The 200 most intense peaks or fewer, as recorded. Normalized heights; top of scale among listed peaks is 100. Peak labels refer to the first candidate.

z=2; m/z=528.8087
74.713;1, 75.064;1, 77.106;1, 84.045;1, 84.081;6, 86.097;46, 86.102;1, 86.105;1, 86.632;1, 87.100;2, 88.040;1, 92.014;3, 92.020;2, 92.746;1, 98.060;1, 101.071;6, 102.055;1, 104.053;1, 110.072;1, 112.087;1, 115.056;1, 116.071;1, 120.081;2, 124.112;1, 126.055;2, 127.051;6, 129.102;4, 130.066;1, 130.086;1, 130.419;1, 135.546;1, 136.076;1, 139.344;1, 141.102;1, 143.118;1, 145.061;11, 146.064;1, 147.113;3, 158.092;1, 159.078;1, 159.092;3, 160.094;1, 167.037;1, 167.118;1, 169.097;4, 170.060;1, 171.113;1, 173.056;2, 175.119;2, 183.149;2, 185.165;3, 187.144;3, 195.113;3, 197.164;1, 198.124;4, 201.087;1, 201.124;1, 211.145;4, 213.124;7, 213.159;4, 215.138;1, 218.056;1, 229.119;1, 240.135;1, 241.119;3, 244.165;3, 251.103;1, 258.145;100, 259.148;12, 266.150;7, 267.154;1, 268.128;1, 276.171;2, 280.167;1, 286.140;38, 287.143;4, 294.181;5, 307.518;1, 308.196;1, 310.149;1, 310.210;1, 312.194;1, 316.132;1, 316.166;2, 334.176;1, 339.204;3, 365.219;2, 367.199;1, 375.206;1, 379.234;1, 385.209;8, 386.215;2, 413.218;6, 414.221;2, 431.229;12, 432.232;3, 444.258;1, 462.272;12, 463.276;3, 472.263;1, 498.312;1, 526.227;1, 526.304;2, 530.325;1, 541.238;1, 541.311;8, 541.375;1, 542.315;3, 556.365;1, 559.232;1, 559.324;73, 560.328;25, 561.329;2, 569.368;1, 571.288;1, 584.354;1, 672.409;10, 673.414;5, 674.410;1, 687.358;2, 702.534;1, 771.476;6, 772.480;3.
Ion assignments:
147.113 → y_1 +K
294.181 → y_2 +F
365.219 → y_3 +A
462.272 → y_4 +P
559.324 → y_5 +P
280.167 → y_5(2+)
672.409 → y_6 +I
771.476 → y_7 +V
173.056 → b_1 +[+57.0215]-D
286.140 → b_2 +L
385.209 → b_3 +V
129.102 → y_1-18
130.086 → y_1-17
276.171 → y_2-18
444.258 → y_4-18
268.128 → b_2-18
367.199 → b_3-18
145.061 → a_1
258.145 → a_2
141.102 → int PA-28
167.118 → int PP-28
169.097 → int PA
183.149 → int IP-28
185.165 → int LV-28
195.113 → int PP
211.145 → int IP
213.159 → int LV
266.150 → int PPA
308.196 → int IPP
310.210 → int VIP
316.166 → int PAF
379.234 → int IPPA
413.218 → int PPAF
84.081 → imm. K-17
86.097 → imm. L/I
88.040 → imm. D
120.081 → imm. F
146.064 → a_1+i
259.148 → a_2+i
267.154 → int PPA+i
287.143 → b_2+i
386.215 → b_3+i
414.221 → int PPAF+i
463.276 → y_4+i
560.328 → y_5+i
561.329 → y_5+2i
673.414 → y_6+i
772.480 → y_7+i
Candidate: [+57.0215]-DLVIPPAFK
Match confidence: 0.85
Not ruled out: none
PTMs: carbamidomethylation on the N-terminus
Elemental formula: C51H81N11O13
Precursor mass error: +1.2 ppm
Share of listed intensity explained: 79%
Bond coverage: 8 of 8
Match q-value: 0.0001
Measured neutral mass: 1055.603 Da

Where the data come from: The sample analysed here came from Sus scrofa domesticus. Conditions of this sample: material: decellularized heart extracellular matrix hydrogel. The proteins had been digested by trypsin. The fragmentation method was HCD, and the measurements were made on Q Exactive HF.